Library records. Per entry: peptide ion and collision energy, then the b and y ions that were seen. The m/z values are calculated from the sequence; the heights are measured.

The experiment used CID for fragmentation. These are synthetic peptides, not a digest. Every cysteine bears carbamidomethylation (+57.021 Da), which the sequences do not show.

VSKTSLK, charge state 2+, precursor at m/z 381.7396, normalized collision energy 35
147.1128 (22) y1
187.1077 (29) b2
252.1448 (3) b5++
260.1969 (3) y2
288.6894 (27) y5++
308.6869 (4) b6++
315.2027 (10) b3
332.2054 (83) y6++
347.2289 (7) y3
416.2504 (6) b4
448.2766 (57) y4
503.2824 (5) b5
576.3715 (100) y5
616.3665 (45) b6
663.4036 (99) y6

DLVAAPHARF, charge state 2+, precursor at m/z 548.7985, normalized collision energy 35
166.0863 (1) y1
229.1183 (20) b2
314.1717 (10) y5++
322.1874 (3) y2
328.1867 (19) b3
349.6903 (4) y6++
385.2088 (16) y7++
388.2085 (1) b8++
393.2245 (4) y3
399.2238 (17) b4
434.7430 (41) y8++
466.2591 (14) b9++
470.2609 (22) b5
491.2851 (10) y9++
530.2834 (8) y4
567.3137 (1) b6
627.3362 (100) y5
698.3733 (33) y6
704.3726 (3) b7
769.4104 (54) y7
775.4097 (3) b8
868.4788 (9) y8
931.5108 (1) b9
981.5629 (1) y9

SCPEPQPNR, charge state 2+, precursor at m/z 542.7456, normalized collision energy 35
175.1190 (2) y1
248.0699 (29) b2
289.1619 (1) y2
306.1666 (3) y5++
345.1227 (1) b3
370.6879 (1) y6++
386.2146 (7) y3
419.2143 (56) y7++
474.1653 (13) b4
499.2296 (5) y8++
514.2732 (5) y4
571.2181 (1) b5
611.3260 (27) y5
699.2767 (5) b6
740.3686 (4) y6
796.3294 (1) b7
837.4213 (100) y7
910.3723 (2) b8
997.4520 (1) y8

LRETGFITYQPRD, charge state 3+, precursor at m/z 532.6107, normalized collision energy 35
194.1030 (1) y3++
200.1212 (1) b3++
250.6450 (1) b4++
258.1323 (2) y4++
270.1924 (3) b2
279.1557 (1) b5++
290.1459 (1) y2
339.6639 (17) y5++
352.6899 (5) b6++
387.1987 (100) y3
390.1878 (33) y6++
399.2350 (2) b3
409.2320 (35) b7++
446.7298 (12) y7++
459.7558 (40) b8++
500.2827 (2) b4
515.2573 (49) y4
541.2875 (11) b9++
548.7747 (4) y9++
557.3042 (2) b5
599.2986 (1) y10++
605.3168 (79) b10++
653.8431 (1) b11++
678.3206 (46) y5
704.3726 (30) b6
731.8937 (4) b12++
741.8704 (1) y12++
779.3682 (42) y6
817.4567 (33) b7
892.4523 (2) y7
918.5043 (12) b8
1081.5676 (2) b9
1096.5422 (1) y9
1209.6262 (1) b10

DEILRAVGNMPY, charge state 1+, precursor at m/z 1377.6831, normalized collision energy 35
410.1744 (1) y3
471.2449 (1) b4
524.2173 (1) y4
581.2388 (1) y5
627.3461 (5) b5
680.3073 (1) y6
698.3832 (2) b6
751.3444 (1) y7
797.4516 (2) b7
854.4730 (2) b8
907.4454 (3) y8
968.5160 (9) b9
1020.5295 (4) y9
1099.5564 (13) b10
1133.6135 (33) y10
1196.6093 (5) b11
1262.6561 (100) y11

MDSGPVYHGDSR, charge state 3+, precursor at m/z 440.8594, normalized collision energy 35
175.1190 (2) y1
189.0926 (1) y3++
217.6033 (1) y4++
247.0747 (14) b2
262.1510 (2) y2
286.1328 (1) y5++
334.1067 (2) b3
367.6645 (2) y6++
377.1779 (1) y3
391.1282 (3) b4
417.1987 (1) y7++
444.1895 (1) b8++
465.7250 (14) y8++
472.7002 (1) b9++
488.1810 (1) b5
494.2358 (13) y9++
530.2136 (4) b10++
537.7518 (100) y10++
571.2583 (2) y5
573.7297 (3) b11++
587.2494 (15) b6
595.2653 (58) y11++
734.3217 (1) y6
750.3127 (1) b7
833.3900 (1) y7
930.4428 (1) y8
987.4643 (1) y9

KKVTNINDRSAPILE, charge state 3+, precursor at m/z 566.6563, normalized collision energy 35
229.1603 (1) b4++
257.1972 (1) b2
261.1445 (7) y2
286.1818 (1) b5++
342.7238 (1) b6++
356.2656 (1) b3
374.2286 (1) y3
393.2294 (1) y7++
399.7452 (1) b7++
450.7429 (1) y8++
457.2587 (1) b8++
457.3133 (1) b4
471.2813 (4) y4
507.7644 (1) y9++
535.3093 (1) b9++
542.3184 (1) y5
571.3562 (1) b5
578.8253 (1) b10++
614.3439 (10) b11++
621.3279 (1) y11++
629.3505 (1) y6
662.8702 (1) b12++
684.4403 (1) b6
719.4122 (72) b13++
775.9543 (100) b14++
785.4334 (1) y14++
785.4516 (1) y7
798.4832 (1) b7
900.4785 (1) y8
913.5101 (1) b8
1014.5214 (1) y9

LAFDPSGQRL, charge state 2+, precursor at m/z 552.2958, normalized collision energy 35
185.1284 (18) b2
288.2030 (7) y2
329.1876 (30) y6++
332.1969 (8) b3
386.7010 (3) y7++
416.2616 (4) y3
447.2238 (53) b4
460.2352 (50) y8++
473.2831 (12) y4
486.7485 (59) b9++
495.7538 (33) y9++
560.3151 (6) y5
631.3086 (4) b6
657.3679 (100) y6
688.3301 (2) b7
772.3948 (32) y7
816.3887 (4) b8
919.4632 (28) y8
972.4897 (5) b9
990.5003 (2) y9